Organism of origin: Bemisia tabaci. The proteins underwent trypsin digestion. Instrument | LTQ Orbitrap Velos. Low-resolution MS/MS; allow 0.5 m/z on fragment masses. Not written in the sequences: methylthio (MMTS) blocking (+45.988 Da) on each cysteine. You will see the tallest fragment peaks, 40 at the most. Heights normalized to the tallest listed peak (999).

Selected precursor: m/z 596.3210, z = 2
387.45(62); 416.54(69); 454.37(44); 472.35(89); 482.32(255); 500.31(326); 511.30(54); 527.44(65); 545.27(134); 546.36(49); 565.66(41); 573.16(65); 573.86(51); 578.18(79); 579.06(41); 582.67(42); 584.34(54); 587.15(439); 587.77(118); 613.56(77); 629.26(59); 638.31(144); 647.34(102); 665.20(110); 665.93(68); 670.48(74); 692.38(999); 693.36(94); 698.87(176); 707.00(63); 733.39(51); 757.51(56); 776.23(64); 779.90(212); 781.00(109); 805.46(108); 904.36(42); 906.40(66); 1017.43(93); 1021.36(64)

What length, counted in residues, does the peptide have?
10 residues.

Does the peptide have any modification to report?
The answer is no.

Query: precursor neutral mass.
Take the m/z, subtract 1.00728, multiply what remains by 2, and you get 1190.627 Da.

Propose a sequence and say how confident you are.
* GLDTIFEQIR: 99%

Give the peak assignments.
482.32 (b(5)-H2O) | 500.31 (b(5)) | 511.30 (y(8)++) | 545.27 (y(4)) | 546.36 (y(4) 13C) | 587.15 (precursor-H2O++) | 629.26 (b(6)-H2O) | 647.34 (b(6)) | 692.38 (y(5)) | 693.36 (y(5) 13C) | 776.23 (b(7)) | 805.46 (y(6)) | 904.36 (b(8)) | 906.40 (y(7)) | 1017.43 (b(9))

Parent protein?
Uncharacterized protein (BEMITA_LOCUS6316, A0A9P0CCP6), residues 219 to 228.

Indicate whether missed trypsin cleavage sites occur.
Zero.

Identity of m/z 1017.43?
The identity of the m/z 1017.43 peak is b(9): the first 9 residues (GLDTIFEQI), charge 1+.

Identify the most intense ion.
m/z 692.38, ion y(5), the last 5 residues (FEQIR), charge 1+.